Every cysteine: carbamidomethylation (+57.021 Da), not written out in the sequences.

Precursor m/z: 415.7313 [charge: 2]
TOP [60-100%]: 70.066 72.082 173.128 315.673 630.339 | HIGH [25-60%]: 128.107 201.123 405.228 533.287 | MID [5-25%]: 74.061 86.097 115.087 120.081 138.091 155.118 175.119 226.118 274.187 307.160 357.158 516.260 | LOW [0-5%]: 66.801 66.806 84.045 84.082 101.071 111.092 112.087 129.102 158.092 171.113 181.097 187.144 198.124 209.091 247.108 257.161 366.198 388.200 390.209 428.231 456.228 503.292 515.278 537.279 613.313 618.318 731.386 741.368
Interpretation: VTPQMVR, 99%
Chemical formula: C35H63N11O10S
Calculated mass: 829.4480 Da
Error: +0.0 ppm
Bonds covered: 6 of 6
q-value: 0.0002
From protein: Iron-chelator utilization protein (MXAN_3639, Q1D697)
Protein positions: 29-35
Residues the ladder does not order: none
Peaks accounted for:
- immonium P, 70.066
- immonium V, 72.082
- immonium T, 74.061
- immonium Q-NH3, 84.045
- immonium Q, 101.071
- immonium R-NH3, 112.087
- y1-NH3+, 158.092
- a2+, 173.128
- y1+, 175.119
- internal PQ-CO, 198.124
- b2+, 201.123
- internal PQ, 226.118
- y2-NH3+, 257.161
- y2+, 274.187
- y5-NH3++, 307.160
- y5++, 315.673
- internal PQM, 357.158
- y6++, 366.198
- y3-NH3+, 388.200
- y3+, 405.228
- internal PQMV, 456.228
- y4-H2O+, 515.278
- y4-NH3+, 516.260
- y4+, 533.287
- y5-NH3+, 613.313
- y5+, 630.339
- y6+, 731.386

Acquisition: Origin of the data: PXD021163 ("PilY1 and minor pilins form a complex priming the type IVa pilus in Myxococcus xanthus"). Organism: Myxococcus xanthus DK 1622. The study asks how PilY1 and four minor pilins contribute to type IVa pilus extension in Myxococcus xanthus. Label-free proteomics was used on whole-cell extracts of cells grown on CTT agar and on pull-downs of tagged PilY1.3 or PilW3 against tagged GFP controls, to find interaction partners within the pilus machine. Sample conditions: strain: DK1622 derivative. Protease for the digest: trypsin. Instrument for these spectra: Q Exactive.